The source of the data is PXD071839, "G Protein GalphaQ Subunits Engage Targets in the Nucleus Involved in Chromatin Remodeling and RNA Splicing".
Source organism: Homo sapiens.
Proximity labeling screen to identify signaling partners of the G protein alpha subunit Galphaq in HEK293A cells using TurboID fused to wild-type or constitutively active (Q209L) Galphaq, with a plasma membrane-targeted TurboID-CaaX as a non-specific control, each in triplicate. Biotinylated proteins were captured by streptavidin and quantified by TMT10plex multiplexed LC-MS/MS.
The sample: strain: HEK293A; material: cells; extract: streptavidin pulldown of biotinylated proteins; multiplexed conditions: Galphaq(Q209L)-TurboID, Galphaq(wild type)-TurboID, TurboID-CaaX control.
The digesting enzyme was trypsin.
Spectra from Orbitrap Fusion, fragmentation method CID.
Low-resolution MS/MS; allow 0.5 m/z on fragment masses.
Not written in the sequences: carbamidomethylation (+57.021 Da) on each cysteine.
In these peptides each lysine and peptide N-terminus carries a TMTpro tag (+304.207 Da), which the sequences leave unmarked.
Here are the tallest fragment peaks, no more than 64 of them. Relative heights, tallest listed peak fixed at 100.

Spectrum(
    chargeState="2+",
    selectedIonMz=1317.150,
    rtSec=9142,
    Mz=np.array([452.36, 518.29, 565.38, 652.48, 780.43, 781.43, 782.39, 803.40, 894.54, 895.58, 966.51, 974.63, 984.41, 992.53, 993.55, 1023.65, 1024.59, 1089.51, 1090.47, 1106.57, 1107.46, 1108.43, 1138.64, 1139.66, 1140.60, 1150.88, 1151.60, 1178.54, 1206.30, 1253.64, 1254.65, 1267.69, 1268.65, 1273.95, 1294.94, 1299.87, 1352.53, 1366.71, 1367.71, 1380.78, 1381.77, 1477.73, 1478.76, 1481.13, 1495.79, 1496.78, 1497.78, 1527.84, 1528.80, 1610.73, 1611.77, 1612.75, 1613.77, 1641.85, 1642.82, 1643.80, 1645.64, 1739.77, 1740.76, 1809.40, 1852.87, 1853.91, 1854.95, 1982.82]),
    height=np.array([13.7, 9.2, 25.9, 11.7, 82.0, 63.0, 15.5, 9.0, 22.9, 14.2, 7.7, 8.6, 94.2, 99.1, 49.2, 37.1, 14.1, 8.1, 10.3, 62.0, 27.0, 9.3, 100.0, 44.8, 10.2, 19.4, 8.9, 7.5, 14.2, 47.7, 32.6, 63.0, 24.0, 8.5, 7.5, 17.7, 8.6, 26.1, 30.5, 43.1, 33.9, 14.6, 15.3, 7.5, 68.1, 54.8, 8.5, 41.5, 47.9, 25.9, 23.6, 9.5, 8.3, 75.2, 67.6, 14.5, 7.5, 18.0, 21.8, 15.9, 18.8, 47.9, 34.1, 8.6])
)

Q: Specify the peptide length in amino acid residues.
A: Residues: 19.

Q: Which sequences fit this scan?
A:
1. FLSEIEDELFNPDYVEVDR - almost certain, 99%

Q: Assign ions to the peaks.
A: 452.36 -> b1+ | 518.29 -> y4+ | 565.38 -> b2+ | 652.48 -> b3+ | 780.43 -> y6+ | 894.54 -> b5+ | 992.53 -> y8+ | 993.55 -> y8+ iso1 | 1023.65 -> b6+ | 1024.59 -> b6+ iso1 | 1089.51 -> y9-NH3+ | 1106.57 -> y9+ | 1107.46 -> y9+ iso1 | 1138.64 -> b7+ | 1139.66 -> b7+ iso1 | 1253.64 -> y10+ | 1254.65 -> y10+ iso1 | 1267.69 -> b8+ | 1268.65 -> b8+ iso1 | 1366.71 -> y11+ | 1380.78 -> b9+ | 1381.77 -> b9+ iso1 | 1477.73 -> y12-H2O+ | 1478.76 -> y12-NH3+ | 1495.79 -> y12+ | 1496.78 -> y12+ iso1 | 1527.84 -> b10+ | 1528.80 -> b10+ iso1 | 1610.73 -> y13+ | 1611.77 -> y13+ iso1 | 1641.85 -> b11+ | 1642.82 -> b11+ iso1 | 1739.77 -> y14+ | 1740.76 -> y14+ iso1 | 1852.87 -> y15+ | 1853.91 -> b13+ | 1854.95 -> b13+ iso1